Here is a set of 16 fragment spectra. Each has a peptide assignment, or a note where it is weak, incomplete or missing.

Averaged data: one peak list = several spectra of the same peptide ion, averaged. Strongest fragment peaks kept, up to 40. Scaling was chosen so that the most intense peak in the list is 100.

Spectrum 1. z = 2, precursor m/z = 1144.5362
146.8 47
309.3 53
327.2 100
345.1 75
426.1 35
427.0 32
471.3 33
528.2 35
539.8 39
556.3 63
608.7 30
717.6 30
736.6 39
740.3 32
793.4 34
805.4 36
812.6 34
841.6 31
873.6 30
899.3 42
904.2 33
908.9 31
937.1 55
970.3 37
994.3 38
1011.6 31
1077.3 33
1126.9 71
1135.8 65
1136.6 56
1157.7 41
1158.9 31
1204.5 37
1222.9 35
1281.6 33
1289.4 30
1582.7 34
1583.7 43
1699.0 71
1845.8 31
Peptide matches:
* GSVTVFDSQGNAHDMSVYFVK (prob. 90%)
Molecular formula: C101H150N26O33S
Protein: Flagellar hook protein FlgE (flgE, P75937)
Residues: 182-202
Annotation: 327.2 = b_4-H2O, 345.1 = b_4, 1135.8 = precursor-H2O(2+), 556.3 = y_4, 793.4 = b_8, 1582.7 = y_14, 873.6 = y_7

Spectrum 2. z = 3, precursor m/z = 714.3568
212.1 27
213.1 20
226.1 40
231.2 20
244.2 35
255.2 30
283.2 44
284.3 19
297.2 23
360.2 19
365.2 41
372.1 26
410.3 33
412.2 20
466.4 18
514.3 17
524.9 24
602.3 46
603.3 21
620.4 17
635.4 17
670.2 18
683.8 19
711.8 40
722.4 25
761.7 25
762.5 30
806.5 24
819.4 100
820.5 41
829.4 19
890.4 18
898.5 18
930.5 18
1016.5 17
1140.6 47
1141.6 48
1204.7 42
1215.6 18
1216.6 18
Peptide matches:
* Q(-17.03)MEFTVPGGAPITGFLHMPK (prob. 90%)
Molecular formula: C99H149N23O26S2
Protein: Esterase FrsA (frsA, P04335)
Residues: 170-189
Annotation: 1140.6 = y_10, 602.3 = b_5-H2O, 711.8 = y_14(2+), 226.1 = y_2-H2O or b_2-NH3, 244.2 = y_2, 372.1 = b_3, 761.7 = y_15(2+), 806.5 = b_16-H2O(2+), 603.3 = b_5-H2O M+1, 829.4 = y_7, 360.2 = b_6(2+), 930.5 = y_8, 620.4 = b_5

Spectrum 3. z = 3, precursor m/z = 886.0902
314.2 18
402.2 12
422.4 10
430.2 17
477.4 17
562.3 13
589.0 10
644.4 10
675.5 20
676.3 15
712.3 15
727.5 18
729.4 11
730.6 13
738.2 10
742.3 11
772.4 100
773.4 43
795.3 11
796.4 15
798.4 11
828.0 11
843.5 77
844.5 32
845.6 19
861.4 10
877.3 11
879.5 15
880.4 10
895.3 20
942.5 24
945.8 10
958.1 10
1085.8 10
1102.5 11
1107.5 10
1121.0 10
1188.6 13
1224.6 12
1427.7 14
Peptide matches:
* IYAEIVGYGATSDGADMVAPSGEGAVR (prob. 90%)
Molecular formula: C114H178N30O41S
Protein: 3-oxoacyl-[acyl-carrier-protein] synthase 1 (fabB, P0A953)
Residues: 253-279
Annotation: 772.4 = y_8, 843.5 = y_9, 773.4 = y_8 M+1, 844.5 = y_9 M+1, 942.5 = y_10, 675.5 = y_7, 477.4 = b_4, 1188.6 = y_12, 562.3 = a_5, 402.2 = y_4, 422.4 = y_9(2+)

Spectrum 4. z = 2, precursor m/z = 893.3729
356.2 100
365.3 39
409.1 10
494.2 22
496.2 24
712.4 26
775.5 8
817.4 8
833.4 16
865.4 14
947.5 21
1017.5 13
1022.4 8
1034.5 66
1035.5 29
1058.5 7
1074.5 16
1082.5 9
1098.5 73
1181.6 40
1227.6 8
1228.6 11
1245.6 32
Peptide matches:
* Q(-17.03)EDANFSNNAM(+15.99)AEAFK (prob. 90%)
Molecular formula: C75H108N20O29S
Protein: Small ribosomal subunit protein bS1 (rpsA, P0AG67)
Residues: 537-552
Annotation: 356.2 = b_3, 1098.5 = y_10, 365.3 = y_3, 1245.6 = y_11, 712.4 = y_6, 494.2 = y_4, 1074.5 = b_10, 1228.6 = y_11-NH3, 409.1 = b_4-H2O, 775.5 = b_7, 1227.6 = y_11-H2O

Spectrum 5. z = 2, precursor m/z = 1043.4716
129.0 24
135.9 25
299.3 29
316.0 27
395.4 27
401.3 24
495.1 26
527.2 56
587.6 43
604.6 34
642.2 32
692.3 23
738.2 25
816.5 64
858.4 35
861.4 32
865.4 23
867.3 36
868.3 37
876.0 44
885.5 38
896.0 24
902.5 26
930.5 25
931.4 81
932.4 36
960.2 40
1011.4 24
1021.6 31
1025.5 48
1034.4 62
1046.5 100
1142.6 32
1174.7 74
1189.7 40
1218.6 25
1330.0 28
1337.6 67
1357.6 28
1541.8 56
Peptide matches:
* QTSLN(+0.98)GFYQDN(+0.98)GGDADLLR (prob. 99%)
Molecular formula: C88H132N24O35
Protein: Cell division protein ZapD (zapD, P36680)
Residues: 184-202
Annotation: 1046.5 = y_10, 931.4 = y_9, 1174.7 = y_11, 1337.6 = y_12, 816.5 = y_8, 1034.4 = precursor-H2O(2+), 527.2 = b_5-H2O, 1541.8 = y_14, 587.6 = y_5, 885.5 = y_16(2+), 932.4 = y_9 M+1, 299.3 = b_3-H2O, 401.3 = y_3

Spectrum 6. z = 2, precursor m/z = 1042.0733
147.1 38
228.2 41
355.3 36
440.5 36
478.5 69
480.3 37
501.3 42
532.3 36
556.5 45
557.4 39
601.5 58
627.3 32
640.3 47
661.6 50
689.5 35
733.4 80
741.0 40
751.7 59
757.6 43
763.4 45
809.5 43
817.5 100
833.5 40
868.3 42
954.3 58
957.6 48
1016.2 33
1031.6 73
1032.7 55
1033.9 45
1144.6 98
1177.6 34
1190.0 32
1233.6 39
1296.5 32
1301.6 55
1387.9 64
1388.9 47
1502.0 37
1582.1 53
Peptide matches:
* GALLLDISGVIVDKPDSSQR (prob. 90%)
Molecular formula: C90H155N25O31
Protein: Protease 4 (sppA, P08395)
Residues: 57-76
Annotation: 817.5 = y_7, 1144.6 = y_10, 1031.6 = y_9, 1387.9 = y_13, 1032.7 = y_9 M+1, 1388.9 = y_13 M+1, 355.3 = b_4, 689.5 = y_6

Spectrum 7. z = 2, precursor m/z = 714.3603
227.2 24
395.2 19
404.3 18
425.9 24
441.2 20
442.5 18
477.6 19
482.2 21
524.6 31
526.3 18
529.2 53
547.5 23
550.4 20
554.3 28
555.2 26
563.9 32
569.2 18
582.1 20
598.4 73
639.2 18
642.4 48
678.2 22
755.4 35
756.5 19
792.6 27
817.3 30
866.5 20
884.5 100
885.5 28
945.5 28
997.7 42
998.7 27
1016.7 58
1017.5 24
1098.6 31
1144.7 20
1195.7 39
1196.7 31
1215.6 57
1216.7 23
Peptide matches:
* MTPTIELIC(+57.02)GHR (prob. 99%)
Molecular formula: C60H102N18O18S2
Protein: Oxygen-insensitive NADPH nitroreductase (nfsA, P17117)
Residues: 1-12
Annotation: 884.5 = y_7, 598.4 = y_10(2+), 529.2 = y_4, 642.4 = y_5, 997.7 = y_8, 1195.7 = y_10, 755.4 = y_6, 1196.7 = y_10 M+1, 1098.6 = y_9, 885.5 = y_7 M+1, 998.7 = y_8 M+1, 866.5 = y_7-H2O, 756.5 = y_6 M+1, 526.3 = b_5-H2O

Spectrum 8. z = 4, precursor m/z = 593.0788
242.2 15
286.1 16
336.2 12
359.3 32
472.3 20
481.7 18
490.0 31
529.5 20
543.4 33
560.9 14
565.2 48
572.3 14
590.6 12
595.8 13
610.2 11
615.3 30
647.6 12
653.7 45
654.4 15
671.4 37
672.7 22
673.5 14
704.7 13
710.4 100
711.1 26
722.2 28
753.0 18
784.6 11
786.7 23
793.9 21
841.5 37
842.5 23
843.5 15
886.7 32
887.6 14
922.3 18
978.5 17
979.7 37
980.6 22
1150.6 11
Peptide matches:
* LKGLDASIEHDIVHGLQALPSR (prob. 99%)
Molecular formula: C104H173N31O32
Protein: Glutamine--fructose-6-phosphate aminotransferase [isomerizing] (glmS, P17169)
Residues: 423-444
Annotation: 710.4 = y_20(3+), 653.7 = y_12(2+) or y_18(3+), 671.4 = y_6, 841.5 = y_8, 979.7 = y_18(2+), 543.4 = y_5, 359.3 = y_3, 886.7 = y_16(2+), 490.0 = y_9(2+), 615.3 = y_17(3+), 722.2 = y_13(2+), 786.7 = y_14(2+), 842.5 = y_8 M+1, 793.9 = b_15(2+), 529.5 = b_15(3+), 472.3 = y_4, 753.0 = y_21(3+), 922.3 = y_17(2+), 481.7 = y_13(3+), 978.5 = y_9, 242.2 = b_2, 595.8 = y_11(2+), 336.2 = y_6(2+), 590.6 = b_11(2+), 784.6 = y_7

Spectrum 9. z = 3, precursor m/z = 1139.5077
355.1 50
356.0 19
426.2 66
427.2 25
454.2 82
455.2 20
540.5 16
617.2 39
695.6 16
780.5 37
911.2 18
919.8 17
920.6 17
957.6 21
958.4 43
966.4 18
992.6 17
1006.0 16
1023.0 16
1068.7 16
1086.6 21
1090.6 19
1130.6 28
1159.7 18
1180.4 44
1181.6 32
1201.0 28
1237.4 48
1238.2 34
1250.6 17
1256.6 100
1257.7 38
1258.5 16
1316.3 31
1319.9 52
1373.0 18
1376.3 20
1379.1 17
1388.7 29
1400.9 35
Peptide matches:
* Q(-17.03)ENVYYYITTLNEN(+0.98)YHMPAMPEGAEEGIR (prob. 45%)
* Q(-17.03)EN(+0.98)VYYYITTLNENYHMPAMPEGAEEGIR (prob. 20%)
* Q(-17.03)ENVYYYITTLN(+0.98)ENYHMPAMPEGAEEGIR (prob. 20%)
The peaks do not settle the modification site.
Protein: Pyruvate dehydrogenase E1 component (aceE, P0AFG8)
Residues: 683-711
Annotation, assuming the first: 1256.6 = y_12, 454.2 = b_4, 355.1 = b_3, 1237.4 = y_22(2+), 617.2 = b_5, 1257.7 = y_12 M+1, 780.5 = b_6, 1400.9 = y_24(2+), 1130.6 = y_20(2+), 957.6 = y_9, 455.2 = b_4 M+1, 966.4 = y_17(2+), 1159.7 = y_11

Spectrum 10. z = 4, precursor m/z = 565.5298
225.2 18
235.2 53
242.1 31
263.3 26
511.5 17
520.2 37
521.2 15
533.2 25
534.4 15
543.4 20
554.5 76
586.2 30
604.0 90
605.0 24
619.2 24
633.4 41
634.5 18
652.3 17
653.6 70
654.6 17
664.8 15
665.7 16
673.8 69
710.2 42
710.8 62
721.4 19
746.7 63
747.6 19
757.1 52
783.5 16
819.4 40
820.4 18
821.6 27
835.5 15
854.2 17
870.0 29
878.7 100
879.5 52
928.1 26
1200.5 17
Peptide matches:
* LQYVNEALKDEHWIC(+57.02)GQR (prob. 99%)
Molecular formula: C99H151N29O30S
Protein: Glutathione S-transferase GstA (gstA, P0A9D2)
Residues: 133-150
Annotation: 878.7 = y_14(2+), 673.8 = y_16(3+), 757.1 = y_12(2+), 633.4 = y_5, 819.4 = y_6, 520.2 = y_4, 242.1 = b_2, 586.2 = y_14(3+), 821.6 = y_13(2+), 928.1 = y_15(2+), 619.2 = y_15(3+), 543.4 = y_8(2+) or b_13(3+), 225.2 = b_2-NH3, 634.5 = y_5 M+1, 820.4 = y_6 M+1, 652.3 = b_11(2+), 1200.5 = y_9, 521.2 = y_4 M+1, 664.8 = y_10(2+)

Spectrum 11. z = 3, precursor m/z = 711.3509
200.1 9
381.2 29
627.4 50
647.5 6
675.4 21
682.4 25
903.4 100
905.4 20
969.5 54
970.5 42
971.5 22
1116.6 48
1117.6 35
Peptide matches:
* HVGFSFNNLFSEAMAVHPK (prob. 90%)
Molecular formula: C98H142N26O26S
Protein: Cation/acetate symporter ActP (actP, P32705)
Residues: 229-247
Annotation: 903.4 = b_8, 969.5 = y_9, 1116.6 = y_10, 970.5 = y_9 M+1, 1117.6 = y_10 M+1, 381.2 = y_3, 682.4 = y_6, 675.4 = b_6, 647.5 = a_6

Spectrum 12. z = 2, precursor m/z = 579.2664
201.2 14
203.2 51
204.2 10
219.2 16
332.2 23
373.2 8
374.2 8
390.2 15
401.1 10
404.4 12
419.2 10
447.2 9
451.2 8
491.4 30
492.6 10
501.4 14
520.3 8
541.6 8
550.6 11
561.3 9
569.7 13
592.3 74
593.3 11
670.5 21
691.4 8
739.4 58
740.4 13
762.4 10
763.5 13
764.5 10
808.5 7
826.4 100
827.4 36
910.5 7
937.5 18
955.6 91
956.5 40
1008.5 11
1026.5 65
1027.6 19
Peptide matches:
* MAESFTTTNR (prob. 99%)
Molecular formula: C47H76N14O18S
Protein: Macrodomain Ori protein (maoP, P0ADN2)
Residues: 1-10
Annotation: 826.4 = y_7, 955.6 = y_8, 592.3 = y_5, 1026.5 = y_9, 739.4 = y_6, 203.2 = b_2, 956.5 = y_8 M+1, 827.4 = y_7 M+1, 491.4 = y_4, 332.2 = b_3, 1027.6 = y_9 M+1, 937.5 = y_8-H2O, 390.2 = y_3, 740.4 = y_6 M+1, 593.3 = y_5 M+1, 1008.5 = y_9-H2O, 419.2 = b_4, 373.2 = y_3-NH3, 808.5 = y_7-H2O

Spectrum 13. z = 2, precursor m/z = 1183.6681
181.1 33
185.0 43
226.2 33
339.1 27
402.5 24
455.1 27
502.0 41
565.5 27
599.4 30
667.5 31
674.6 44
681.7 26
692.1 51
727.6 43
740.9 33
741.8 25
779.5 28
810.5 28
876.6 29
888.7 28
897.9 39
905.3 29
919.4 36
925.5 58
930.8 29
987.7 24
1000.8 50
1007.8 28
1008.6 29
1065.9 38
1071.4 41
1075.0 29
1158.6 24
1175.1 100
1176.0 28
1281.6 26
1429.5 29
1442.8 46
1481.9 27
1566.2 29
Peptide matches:
* KPLIISGTN(+0.98)AGSLEVIQAAANVAK (prob. 85%)
* PKLIISGTN(+0.98)AGSLEVIQAAANVAK (prob. 5%)
These differ by one swap of neighbours.
Molecular formula: C104H180N28O34
Protein: NADH-quinone oxidoreductase subunit G (nuoG, P33602)
Residues: 495-518
Annotation, assuming the first: 1175.1 = precursor-H2O(2+), 925.5 = b_9, 692.1 = b_14(2+), 502.0 = y_5, 1071.4 = y_22(2+), 226.2 = b_2, 810.5 = b_8, 339.1 = b_3, 1481.9 = b_15, 565.5 = b_5

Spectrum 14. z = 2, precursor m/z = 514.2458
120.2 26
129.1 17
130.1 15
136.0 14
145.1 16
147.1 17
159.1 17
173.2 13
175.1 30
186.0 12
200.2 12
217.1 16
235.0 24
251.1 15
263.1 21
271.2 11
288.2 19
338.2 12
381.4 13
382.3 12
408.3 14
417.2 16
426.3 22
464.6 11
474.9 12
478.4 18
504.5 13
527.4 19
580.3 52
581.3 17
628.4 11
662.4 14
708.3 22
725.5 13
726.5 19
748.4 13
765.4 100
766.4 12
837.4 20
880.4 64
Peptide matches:
* FN(+0.98)GQYELR (prob. 99%)
Molecular formula: C46H66N12O15
Protein: Membrane-bound lytic murein transglycosylase A (mltA, P0A935)
Residues: 304-311
Annotation: 765.4 = y_6, 880.4 = y_7, 580.3 = y_4, 175.1 = y_1, 235.0 = a_2, 708.3 = y_5, 263.1 = b_2, 288.2 = y_2, 581.3 = y_4 M+1, 417.2 = y_3, 136.0 = imm(Y), 766.4 = y_6 M+1, 271.2 = y_2-NH3

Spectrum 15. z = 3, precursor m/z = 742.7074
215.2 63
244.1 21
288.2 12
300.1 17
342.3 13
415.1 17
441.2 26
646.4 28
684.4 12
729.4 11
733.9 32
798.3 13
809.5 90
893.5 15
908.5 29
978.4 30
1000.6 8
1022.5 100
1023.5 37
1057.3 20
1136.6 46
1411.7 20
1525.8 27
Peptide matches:
* IEESEINYLLNVYNTHFK (prob. 90%)
Molecular formula: C102H152N24O32
Protein: Aerobic glycerol-3-phosphate dehydrogenase (glpD, P13035)
Residues: 284-301
Annotation: 1022.5 = y_8, 809.5 = y_6, 215.2 = a_2, 1023.5 = y_8 M+1, 978.4 = b_8, 908.5 = y_7, 646.4 = y_5, 1525.8 = y_12, 441.2 = b_4-H2O, 1411.7 = y_11, 1057.3 = y_17(2+), 798.3 = b_7-NH3

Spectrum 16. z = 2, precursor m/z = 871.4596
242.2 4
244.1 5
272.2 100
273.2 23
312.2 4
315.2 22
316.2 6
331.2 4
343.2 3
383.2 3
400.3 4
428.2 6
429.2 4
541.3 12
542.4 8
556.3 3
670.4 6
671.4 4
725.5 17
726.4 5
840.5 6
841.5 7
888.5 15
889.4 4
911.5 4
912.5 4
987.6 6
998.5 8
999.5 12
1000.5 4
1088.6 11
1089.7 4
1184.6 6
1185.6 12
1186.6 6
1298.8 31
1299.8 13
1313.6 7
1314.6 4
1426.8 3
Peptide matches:
* LSDGAPLTVYPGEVPAR (prob. 99%)
Molecular formula: C78H124N20O25
Protein: Ras-like GTPase YcjX (ycjX, P76046)
Residues: 403-419
Annotation: 1298.8 = y_12, 725.5 = y_7, 888.5 = y_8, 1299.8 = y_12 M+1, 541.3 = b_6, 999.5 = b_10-H2O, 1088.6 = y_10, 987.6 = y_9, 316.2 = b_3, 726.4 = y_7 M+1, 889.4 = y_8 M+1, 1089.7 = y_10 M+1, 343.2 = y_3, 1426.8 = y_14

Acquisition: Derived from Escherichia coli. Fragmentation was done with HCD. Fragment m/z values are accurate only to about 0.5.